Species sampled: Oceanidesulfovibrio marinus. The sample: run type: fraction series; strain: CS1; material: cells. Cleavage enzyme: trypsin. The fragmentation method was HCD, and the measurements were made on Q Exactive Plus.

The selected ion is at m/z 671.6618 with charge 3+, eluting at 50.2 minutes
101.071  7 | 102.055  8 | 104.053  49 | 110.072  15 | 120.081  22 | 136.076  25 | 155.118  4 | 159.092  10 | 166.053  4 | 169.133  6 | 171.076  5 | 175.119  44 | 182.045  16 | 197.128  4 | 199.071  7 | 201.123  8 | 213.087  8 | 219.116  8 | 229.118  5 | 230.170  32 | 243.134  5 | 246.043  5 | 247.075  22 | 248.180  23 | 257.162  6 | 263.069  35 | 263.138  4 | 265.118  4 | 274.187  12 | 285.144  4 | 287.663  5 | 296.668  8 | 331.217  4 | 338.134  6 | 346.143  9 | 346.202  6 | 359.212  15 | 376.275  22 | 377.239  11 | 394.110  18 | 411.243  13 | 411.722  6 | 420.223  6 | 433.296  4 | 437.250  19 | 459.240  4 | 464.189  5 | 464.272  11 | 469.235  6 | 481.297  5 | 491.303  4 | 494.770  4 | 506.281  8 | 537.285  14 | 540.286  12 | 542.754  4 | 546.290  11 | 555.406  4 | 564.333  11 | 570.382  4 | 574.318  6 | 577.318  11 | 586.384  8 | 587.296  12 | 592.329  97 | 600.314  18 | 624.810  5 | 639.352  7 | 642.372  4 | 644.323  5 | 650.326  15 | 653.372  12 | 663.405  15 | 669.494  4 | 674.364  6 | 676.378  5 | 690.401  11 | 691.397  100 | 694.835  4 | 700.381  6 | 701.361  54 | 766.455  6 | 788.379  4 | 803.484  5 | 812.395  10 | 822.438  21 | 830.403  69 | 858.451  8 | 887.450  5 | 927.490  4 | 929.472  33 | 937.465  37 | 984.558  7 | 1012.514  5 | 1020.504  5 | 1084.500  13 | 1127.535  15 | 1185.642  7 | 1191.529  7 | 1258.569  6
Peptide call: [TMT6plex]-FSQVMDM[Oxidation]VETYYVR - confident
Mods: a TMT 6/10/11-plex tag on the N-terminus and oxidation on M7; Chemical formula: C87[13C]4H138N19[15N]O27S2; Theoretical neutral mass: 2011.9586 Da; Bonds covered: 13 of 13; Measured neutral mass: 2011.964 Da
Peaks accounted for:
691.397 b4
592.329 b3
830.403 y6
701.361 y5
104.053 Imm-M
175.119 y1
937.465 b6
263.069 int(DM[Oxidation])
929.472 y7
230.170 tag ion
136.076 Imm-Y
120.081 Imm-F
247.075 int(MD)
822.438 b5
437.250 y3
600.314 y4
394.110 int(MDM[Oxidation])
663.405 a4
650.326 p-64^3
1127.535 y9-64
1084.500 b7
274.187 y2
377.239 b1
564.333 a3
464.272 b2
812.395 y6-18
346.143 int(VMD)
102.055 Imm-E
201.123 int(VE-28)
101.071 Imm-Q
1191.529 y9
257.162 y2-17
574.318 b3-18
420.223 y3-17
674.364 b4-17
1258.569 y10-64
1020.504 b7-64
1012.514 y8-64
229.118 int(VE)
265.118 int(TY)
263.138 int(YV)